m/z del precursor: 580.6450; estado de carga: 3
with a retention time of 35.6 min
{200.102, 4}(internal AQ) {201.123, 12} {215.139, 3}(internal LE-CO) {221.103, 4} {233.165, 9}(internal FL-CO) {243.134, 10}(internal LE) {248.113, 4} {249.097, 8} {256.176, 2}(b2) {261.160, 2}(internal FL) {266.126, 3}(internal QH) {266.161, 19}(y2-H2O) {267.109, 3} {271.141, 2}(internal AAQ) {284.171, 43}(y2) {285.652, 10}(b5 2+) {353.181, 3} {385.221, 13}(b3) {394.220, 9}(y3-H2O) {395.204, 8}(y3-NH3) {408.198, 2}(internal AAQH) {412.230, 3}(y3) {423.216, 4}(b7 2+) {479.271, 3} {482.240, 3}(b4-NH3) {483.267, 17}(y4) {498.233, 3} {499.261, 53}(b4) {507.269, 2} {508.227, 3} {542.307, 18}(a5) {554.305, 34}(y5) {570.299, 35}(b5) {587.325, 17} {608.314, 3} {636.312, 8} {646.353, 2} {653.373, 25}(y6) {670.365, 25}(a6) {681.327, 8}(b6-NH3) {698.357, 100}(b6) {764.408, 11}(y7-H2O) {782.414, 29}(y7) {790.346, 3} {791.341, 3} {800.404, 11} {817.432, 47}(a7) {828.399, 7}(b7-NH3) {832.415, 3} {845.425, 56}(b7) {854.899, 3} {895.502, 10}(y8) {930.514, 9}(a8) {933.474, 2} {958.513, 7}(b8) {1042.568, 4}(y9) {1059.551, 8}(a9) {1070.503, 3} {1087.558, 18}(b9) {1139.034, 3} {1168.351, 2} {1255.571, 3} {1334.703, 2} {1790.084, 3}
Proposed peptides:
1. RVENAQFLEVAAQHK	secure, 99%
Elemental formula: C76H122N24O23 | Error: +1.0 ppm | Intensity explained: 85% | Backbone bonds with an ion: 12 of 14 | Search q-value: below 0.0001

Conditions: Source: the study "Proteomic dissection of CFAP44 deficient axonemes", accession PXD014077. The sample derives from Leishmania mexicana MHOM/GT/2001/U1103. Recorded for this sample: strain: MHOM/GT/2001/U1103 Cas9 T7; material: flagellar skeletons (axonemes) of promastigotes; genotype: parental (Cas9 T7); extract: detergent- and salt-insoluble flagellar skeleton fraction. Cleavage enzyme: trypsin. Instrument used: Q Exactive. Fragmentation used: HCD.